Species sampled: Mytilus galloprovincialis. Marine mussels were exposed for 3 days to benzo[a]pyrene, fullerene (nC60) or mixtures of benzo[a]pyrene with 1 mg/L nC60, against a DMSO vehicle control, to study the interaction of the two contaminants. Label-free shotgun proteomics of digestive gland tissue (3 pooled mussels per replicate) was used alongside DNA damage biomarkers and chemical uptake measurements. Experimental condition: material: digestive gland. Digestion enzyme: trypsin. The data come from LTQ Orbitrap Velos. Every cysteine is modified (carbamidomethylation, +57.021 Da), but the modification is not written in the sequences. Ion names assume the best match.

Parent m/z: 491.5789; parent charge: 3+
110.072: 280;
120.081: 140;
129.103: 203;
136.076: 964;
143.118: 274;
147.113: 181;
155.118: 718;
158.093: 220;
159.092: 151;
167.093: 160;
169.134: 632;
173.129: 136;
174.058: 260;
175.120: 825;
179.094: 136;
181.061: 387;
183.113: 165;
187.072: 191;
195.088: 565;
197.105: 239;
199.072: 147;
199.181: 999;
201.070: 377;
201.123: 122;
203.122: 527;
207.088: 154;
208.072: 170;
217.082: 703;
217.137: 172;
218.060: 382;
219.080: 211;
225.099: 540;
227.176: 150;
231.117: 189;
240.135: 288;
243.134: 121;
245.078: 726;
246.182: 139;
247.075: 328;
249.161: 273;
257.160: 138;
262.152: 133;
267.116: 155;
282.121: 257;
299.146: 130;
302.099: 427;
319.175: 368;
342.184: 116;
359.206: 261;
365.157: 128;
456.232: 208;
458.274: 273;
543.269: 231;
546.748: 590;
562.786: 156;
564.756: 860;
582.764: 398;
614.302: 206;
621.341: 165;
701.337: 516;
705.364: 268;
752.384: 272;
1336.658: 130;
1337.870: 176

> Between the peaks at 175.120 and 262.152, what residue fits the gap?
A residue mass of 87.032, that of serine (S), matches the observed gap of 87.032.

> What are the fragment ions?
y1 175.120 | y2 262.152 | y3 319.175 | y4 456.232 | y5 543.269 | y6 614.302 | y7 701.337 | b2 227.176 | y1-NH3 158.093 | y6-NH3(2+) 299.146 | a2 199.181 | SHG internal 282.121 | DEG internal 302.099 | H immonium 110.072

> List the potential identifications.
LLMDEGLSASHGSR
Estimated confidence: 99%